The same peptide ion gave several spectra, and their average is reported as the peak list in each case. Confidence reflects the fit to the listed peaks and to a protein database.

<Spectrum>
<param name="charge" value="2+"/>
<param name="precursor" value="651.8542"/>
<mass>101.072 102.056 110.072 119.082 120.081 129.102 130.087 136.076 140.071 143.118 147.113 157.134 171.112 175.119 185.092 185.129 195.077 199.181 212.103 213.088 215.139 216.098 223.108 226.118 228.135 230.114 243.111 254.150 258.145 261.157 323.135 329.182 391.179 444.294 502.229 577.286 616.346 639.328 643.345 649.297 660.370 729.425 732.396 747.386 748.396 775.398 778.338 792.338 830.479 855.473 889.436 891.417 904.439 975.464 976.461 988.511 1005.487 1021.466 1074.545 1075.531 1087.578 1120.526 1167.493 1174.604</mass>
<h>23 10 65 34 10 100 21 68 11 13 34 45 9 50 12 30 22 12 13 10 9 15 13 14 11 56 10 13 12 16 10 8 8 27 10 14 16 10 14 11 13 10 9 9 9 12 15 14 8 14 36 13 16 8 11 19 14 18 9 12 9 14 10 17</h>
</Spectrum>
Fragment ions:
mz,ion
175.12,y1
444.29,y4
643.35,b6
660.37,y6
775.40,y7
889.44,y8
988.51,y9
1087.58,y10
1174.60,y11
Proposed sequence: KSVVNDTDGIVR
Match confidence: 99%
Molecular formula: C54H95N17O20
From protein: Galactitol 1-phosphate 5-dehydrogenase (gatD, P0A9S3)
Protein positions: 2-13
Taxon: Escherichia coli
Residues the ladder does not order: T7-D8, G9-V11

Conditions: The sample was sourced from Escherichia coli. Dissociation method: HCD.